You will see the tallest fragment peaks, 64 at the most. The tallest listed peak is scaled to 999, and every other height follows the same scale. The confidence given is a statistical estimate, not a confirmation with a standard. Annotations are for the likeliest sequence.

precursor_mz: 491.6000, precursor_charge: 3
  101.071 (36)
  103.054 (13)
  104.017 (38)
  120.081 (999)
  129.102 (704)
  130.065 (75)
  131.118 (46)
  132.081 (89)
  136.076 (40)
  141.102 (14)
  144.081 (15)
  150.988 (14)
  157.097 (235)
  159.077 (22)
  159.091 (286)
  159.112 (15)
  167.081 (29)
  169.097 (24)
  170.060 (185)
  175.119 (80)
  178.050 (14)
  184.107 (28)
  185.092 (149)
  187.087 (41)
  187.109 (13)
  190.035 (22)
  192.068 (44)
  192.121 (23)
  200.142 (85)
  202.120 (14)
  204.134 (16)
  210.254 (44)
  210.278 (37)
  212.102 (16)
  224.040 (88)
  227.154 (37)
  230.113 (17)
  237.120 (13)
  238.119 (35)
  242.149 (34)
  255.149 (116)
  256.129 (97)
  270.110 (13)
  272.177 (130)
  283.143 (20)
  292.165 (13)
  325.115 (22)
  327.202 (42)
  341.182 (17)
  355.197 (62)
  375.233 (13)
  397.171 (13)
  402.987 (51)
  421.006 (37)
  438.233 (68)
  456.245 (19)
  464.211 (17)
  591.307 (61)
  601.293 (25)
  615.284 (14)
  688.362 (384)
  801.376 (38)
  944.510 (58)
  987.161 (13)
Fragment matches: none made
Possible sequences: no peptide assigned
Precursor neutral mass: 1471.778 Da

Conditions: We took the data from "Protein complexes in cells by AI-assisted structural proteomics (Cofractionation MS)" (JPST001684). Organism(s): Bacillus subtilis subsp. subtilis str. 168. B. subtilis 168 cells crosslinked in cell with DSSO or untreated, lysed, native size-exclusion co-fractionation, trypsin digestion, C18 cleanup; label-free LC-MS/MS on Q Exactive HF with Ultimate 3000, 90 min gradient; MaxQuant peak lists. The sample: strain: 168. Cleavage enzyme: trypsin.